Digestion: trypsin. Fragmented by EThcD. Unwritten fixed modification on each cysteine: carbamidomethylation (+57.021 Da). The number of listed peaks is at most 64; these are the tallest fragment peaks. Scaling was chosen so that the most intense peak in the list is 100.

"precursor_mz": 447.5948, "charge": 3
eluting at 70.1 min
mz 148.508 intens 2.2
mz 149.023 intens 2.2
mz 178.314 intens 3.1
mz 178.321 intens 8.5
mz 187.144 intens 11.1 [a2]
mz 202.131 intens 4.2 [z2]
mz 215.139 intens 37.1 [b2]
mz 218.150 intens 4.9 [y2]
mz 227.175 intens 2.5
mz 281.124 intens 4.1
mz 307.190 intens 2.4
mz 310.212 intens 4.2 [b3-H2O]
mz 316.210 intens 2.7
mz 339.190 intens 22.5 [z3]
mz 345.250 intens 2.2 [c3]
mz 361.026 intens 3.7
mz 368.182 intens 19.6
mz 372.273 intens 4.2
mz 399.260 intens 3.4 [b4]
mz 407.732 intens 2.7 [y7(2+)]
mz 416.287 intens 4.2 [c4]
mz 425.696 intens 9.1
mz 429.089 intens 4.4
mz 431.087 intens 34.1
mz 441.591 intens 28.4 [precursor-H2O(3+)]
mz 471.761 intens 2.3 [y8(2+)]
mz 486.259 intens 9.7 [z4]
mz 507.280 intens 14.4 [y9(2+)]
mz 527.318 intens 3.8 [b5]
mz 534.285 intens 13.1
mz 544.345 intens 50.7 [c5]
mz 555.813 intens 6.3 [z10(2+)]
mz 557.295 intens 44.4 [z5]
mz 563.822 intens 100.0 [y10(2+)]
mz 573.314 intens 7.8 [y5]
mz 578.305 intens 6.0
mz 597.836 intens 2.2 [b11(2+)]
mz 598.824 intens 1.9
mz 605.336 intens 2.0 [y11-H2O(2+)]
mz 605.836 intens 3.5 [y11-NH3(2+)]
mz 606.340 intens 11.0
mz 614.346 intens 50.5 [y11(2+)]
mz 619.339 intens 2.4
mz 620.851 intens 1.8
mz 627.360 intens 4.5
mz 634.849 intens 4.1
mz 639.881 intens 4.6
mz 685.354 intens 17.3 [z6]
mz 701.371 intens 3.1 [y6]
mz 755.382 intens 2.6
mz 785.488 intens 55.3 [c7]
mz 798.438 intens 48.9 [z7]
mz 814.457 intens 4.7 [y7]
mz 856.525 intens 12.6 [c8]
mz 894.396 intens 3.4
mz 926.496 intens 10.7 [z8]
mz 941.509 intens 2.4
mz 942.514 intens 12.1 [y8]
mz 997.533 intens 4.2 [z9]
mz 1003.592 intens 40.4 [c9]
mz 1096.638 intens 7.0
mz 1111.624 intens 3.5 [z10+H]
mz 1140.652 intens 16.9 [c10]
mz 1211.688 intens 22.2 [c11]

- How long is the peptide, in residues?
  The peptide is 12 residues long.

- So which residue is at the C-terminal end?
  Lysine [K].

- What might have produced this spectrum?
  ITLAQLQAFHAK [99%]

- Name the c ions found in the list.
  c3, c4, c5, c7, c8, c9, c10 and c11.

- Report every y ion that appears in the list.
  y2, y5, y6, y7, y8, y9, y10 and y11.